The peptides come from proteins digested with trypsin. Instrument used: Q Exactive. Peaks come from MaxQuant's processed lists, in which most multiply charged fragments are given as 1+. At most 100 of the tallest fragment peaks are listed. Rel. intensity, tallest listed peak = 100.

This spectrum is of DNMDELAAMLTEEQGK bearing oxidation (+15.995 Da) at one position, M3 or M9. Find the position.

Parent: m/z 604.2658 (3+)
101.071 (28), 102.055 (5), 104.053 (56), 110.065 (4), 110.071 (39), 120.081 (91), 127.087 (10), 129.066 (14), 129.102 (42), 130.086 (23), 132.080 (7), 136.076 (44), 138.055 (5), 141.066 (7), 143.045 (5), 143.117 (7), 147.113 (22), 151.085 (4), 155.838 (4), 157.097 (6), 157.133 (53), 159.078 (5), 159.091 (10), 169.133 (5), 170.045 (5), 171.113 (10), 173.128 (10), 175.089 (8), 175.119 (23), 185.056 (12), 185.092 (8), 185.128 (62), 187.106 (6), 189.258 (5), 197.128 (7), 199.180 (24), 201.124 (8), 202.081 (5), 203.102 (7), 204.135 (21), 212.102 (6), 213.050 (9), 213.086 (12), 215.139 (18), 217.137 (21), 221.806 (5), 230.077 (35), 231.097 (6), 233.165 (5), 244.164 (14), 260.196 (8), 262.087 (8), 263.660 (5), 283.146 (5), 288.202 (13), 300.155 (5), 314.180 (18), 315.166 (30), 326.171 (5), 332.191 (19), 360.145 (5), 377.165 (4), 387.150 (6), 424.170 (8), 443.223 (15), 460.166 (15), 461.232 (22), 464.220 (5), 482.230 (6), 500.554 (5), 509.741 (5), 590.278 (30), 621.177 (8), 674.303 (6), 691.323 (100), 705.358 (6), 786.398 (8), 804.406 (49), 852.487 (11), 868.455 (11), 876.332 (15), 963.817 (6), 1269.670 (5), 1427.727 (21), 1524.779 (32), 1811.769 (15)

Modification at M3 explains b5 at 621.177 and b8 at 876.332; modification at M9 does not. M3 bears the modification, and the peptide is DNM(+15.99)DELAAMLTEEQGK.

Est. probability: 98%
Explained peaks: 147.113 y1, 204.135 y2, 332.191 y3, 461.232 y4, 590.278 y5, 691.323 y6, 804.406 y7, 230.077 b2, 621.177 b5, 876.332 b8, 129.102 y1-H2O, 130.086 y1-NH3, 187.106 y2-NH3, 314.180 y3-H2O, 315.166 y3-NH3, 443.223 y4-H2O, 674.303 y6-NH3, 786.398 y7-H2O, 213.050 b2-NH3, 202.081 a2, 387.150 internal-EEQ, 101.071 imm Q, 102.055 imm E, 104.053 imm M